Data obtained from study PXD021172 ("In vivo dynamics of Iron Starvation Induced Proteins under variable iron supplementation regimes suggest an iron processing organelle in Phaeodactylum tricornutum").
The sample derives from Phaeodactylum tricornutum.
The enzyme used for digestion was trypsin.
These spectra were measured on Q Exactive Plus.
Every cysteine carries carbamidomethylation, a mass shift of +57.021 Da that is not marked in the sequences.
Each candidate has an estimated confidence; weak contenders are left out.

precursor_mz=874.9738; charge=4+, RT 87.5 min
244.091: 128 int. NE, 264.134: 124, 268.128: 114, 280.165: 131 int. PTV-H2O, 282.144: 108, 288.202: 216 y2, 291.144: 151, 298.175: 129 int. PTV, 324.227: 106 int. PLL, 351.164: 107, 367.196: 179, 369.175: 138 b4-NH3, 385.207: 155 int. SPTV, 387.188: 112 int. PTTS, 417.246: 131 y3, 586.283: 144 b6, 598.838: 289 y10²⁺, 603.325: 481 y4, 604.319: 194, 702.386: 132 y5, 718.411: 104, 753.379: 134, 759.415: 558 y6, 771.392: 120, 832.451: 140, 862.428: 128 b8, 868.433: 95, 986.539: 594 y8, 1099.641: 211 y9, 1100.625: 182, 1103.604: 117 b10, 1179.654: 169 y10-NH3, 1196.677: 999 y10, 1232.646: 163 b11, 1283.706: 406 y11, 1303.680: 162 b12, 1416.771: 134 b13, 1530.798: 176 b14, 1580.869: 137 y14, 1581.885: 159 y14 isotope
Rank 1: SAINEALYKLEALNPTTSPTVSPLLNGVWELR
Match confidence: very strong, 99%
Other contenders: none close
Mods: none | Formula: C158H254N40O49 | Precursor mass error: +1.4 ppm | Share of listed intensity explained: 79% | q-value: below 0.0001 | Species: Phaeodactylum tricornutum | Measured neutral mass: 3495.866 Da